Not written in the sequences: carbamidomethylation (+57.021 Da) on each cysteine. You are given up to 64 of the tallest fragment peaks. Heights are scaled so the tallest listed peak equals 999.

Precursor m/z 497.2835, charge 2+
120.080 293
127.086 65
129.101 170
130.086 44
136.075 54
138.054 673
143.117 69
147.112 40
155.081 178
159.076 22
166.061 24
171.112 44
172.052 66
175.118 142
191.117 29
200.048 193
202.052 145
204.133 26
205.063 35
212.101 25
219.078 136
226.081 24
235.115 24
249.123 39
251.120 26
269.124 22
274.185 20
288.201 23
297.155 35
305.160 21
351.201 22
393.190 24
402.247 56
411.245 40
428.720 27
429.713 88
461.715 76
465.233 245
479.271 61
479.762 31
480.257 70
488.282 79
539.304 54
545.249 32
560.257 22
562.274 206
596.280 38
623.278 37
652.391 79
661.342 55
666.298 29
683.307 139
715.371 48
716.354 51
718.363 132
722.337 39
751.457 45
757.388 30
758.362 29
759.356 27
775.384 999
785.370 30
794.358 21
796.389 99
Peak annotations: 175.118 [y1], 226.081 [b2-NH3], 274.185 [y2], 411.245 [y3], 488.282 [prec-H2O++], 539.304 [y4], 652.391 [y5], 751.457 [y6]
Match: QNVLQHVR - 90%
PTMs: none
Elemental formula: C42H72N16O12
Theoretical neutral mass: 992.5516 Da
Mass error: +0.9 ppm
Source protein: SOSS complex subunit A homolog (ints-3, W6RQY9)
Residues: 272-279
Protein's organism: Caenorhabditis elegans
Residues whose order the peaks leave open: Q1-N2

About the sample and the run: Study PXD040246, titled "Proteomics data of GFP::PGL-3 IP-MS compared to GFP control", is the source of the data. Organism of origin: Caenorhabditis elegans. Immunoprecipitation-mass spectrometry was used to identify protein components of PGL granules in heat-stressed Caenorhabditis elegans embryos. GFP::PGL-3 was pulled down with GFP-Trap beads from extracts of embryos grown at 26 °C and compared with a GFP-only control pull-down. Recorded for this sample: material: embryos; treatment: heat stress (26 °C); extract: GFP-Trap immunoprecipitation. Peptides were generated by digestion with trypsin. The mass spectrometer used was Orbitrap Exploris 480, with HCD as the fragmentation method.